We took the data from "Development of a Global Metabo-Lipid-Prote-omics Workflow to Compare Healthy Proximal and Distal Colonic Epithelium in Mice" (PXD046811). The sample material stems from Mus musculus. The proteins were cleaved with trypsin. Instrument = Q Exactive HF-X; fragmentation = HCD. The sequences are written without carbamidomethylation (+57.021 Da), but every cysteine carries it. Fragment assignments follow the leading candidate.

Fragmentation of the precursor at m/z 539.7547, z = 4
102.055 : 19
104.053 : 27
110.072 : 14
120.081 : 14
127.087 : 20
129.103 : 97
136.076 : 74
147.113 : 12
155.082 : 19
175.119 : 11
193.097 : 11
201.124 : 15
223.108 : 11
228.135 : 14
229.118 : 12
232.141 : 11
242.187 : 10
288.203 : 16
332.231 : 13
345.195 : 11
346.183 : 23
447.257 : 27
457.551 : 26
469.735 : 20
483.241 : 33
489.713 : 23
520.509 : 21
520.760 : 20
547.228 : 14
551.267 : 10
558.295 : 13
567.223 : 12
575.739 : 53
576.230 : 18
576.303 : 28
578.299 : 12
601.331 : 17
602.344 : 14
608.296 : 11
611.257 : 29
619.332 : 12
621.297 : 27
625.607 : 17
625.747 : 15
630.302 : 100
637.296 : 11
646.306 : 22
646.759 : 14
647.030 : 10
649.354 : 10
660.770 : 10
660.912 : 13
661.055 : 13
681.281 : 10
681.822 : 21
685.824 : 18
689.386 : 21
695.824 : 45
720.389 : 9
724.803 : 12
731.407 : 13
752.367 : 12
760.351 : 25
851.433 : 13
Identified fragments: {"175.12": "y1 +R", "232.14": "y2 +G", "346.18": "y3 +N", "483.24": "y4 +H", "646.31": "y5 +Y", "760.35": "y6 +N", "489.71": "y8²⁺ +SM", "547.23": "y9²⁺ +D", "575.74": "y10²⁺ +G", "611.26": "y11²⁺ +A", "242.19": "b2 +LK", "567.22": "y10-NH3²⁺", "681.28": "y13-H2O²⁺", "724.80": "y14-H2O²⁺", "102.06": "Imm-E", "104.05": "Imm-M", "110.07": "Imm-H", "136.08": "Imm-Y"}
Candidate: LKVEGYSGTAGDSMNYHNGR (prob. 0.90)
Modified residues: none
Chemical formula: C90H138N28O32S
Calculated mass: 2154.9753 Da
Mass error: +6.7 ppm
Cleavages seen: 11 of 19
Protein match: Tenascin (Tnc, Q80YX1)
Organism: Mus musculus
Observed mass: 2154.990 Da
Order not fixed by the main ion series: L1-K2, V3-T9, S13-M14